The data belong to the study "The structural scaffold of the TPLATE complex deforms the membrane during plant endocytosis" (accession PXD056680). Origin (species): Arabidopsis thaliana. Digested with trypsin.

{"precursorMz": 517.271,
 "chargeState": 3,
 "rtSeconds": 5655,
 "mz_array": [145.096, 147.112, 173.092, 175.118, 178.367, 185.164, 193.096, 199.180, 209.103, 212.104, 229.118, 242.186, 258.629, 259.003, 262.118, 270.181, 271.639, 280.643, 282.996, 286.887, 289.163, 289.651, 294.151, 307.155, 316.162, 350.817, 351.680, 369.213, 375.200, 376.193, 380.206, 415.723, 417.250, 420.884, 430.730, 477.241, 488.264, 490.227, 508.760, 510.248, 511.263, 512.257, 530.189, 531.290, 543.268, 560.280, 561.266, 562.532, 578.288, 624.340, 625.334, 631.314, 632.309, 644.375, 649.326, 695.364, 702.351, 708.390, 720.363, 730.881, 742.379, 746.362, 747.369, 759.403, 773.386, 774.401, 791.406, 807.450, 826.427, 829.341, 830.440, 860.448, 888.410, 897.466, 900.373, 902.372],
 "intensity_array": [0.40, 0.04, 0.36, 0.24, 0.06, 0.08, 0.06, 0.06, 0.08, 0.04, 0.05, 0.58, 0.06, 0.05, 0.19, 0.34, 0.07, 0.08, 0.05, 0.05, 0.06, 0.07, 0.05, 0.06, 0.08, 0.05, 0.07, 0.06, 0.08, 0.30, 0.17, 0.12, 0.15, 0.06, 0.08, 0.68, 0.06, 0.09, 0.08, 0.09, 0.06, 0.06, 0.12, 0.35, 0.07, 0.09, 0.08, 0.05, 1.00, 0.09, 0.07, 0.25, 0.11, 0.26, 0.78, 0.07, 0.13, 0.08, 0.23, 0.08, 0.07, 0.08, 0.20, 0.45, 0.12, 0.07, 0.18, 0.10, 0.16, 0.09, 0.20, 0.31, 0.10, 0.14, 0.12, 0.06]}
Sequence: (+57.02)-VLFNLDAAATTSNR
Conf.: medium
Annotated peaks:
internal-AT-CO: 145.096
internal-AT: 173.092
y1: 175.118
internal-LD: 229.118
a2: 242.186
internal-FN: 262.118
b2: 270.181
y5-H2O^2+: 280.643
y2: 289.163
y5^2+: 289.651
y6-H2O^2+: 316.162
y7-H2O^2+: 351.680
internal-LFN: 375.200
y3: 376.193
b3: 417.250
y4: 477.241
internal-FNLD: 490.227
precursor-H2O^3+: 511.263
b4: 531.290
y5-H2O: 560.280
y5-NH3: 561.266
y5: 578.288
y6-H2O: 631.314
b5: 644.375
y6: 649.326
y7-H2O: 702.351
y7: 720.363
b6-NH3: 742.379
b6: 759.403
y8-H2O: 773.386
y8: 791.406
b7: 830.440
y9-H2O: 888.410